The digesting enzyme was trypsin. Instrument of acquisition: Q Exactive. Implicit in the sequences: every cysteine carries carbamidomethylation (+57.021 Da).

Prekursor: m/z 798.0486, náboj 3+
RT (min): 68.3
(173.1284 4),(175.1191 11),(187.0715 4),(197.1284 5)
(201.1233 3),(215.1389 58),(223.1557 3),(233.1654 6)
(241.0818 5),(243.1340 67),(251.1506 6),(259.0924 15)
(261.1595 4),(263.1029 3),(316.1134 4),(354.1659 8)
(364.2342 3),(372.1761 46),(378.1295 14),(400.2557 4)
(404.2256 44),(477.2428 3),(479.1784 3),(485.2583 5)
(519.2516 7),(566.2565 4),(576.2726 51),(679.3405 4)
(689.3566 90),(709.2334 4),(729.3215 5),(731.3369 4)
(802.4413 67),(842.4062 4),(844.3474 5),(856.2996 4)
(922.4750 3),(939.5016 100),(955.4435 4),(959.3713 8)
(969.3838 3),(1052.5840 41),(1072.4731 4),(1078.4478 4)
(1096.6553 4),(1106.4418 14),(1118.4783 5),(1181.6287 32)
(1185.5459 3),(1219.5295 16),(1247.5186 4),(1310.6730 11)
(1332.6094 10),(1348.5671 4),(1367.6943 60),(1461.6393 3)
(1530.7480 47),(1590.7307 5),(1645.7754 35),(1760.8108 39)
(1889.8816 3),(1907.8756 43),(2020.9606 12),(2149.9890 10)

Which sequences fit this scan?
- IEELFDDYGEELHIIGDSAAR | 99%

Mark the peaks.
y9 (939.5016), y7 (689.3566), b2 (243.1340), y8 (802.4413), y13 (1367.6943), a2 (215.1389), y6 (576.2726), y14 (1530.7480), b3 (372.1761), y4 (404.2256), y17 (1907.8756), y10 (1052.5840), y16 (1760.8108), y15 (1645.7754), y11 (1181.6287), int EE (259.0924), int FDD (378.1295), y18 (2020.9606), y12 (1310.6730), y1 (175.1191), y19 (2149.9890), b3-H2O (354.1659), y5 (519.2516), int LF-CO (233.1654), int LH (251.1506), b4 (485.2583), int EE-H2O (241.0818), int GEE (316.1134), int LF (261.1595), int GE (187.0715), int FD (263.1029), y9-NH3 (922.4750), int YGEE (479.1784), y17-H2O (1889.8816), int LH-CO (223.1557), int LHI (364.2342)

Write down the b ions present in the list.
b2, b3 and b4.

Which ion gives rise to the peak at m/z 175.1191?
What appears at m/z 175.1191 is y1, namely the last residue (R), charge 1+.

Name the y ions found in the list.
y1, y4, y5, y6, y7, y8, y9, y10, y11, y12, y13, y14, y15, y16, y17, y18 and y19.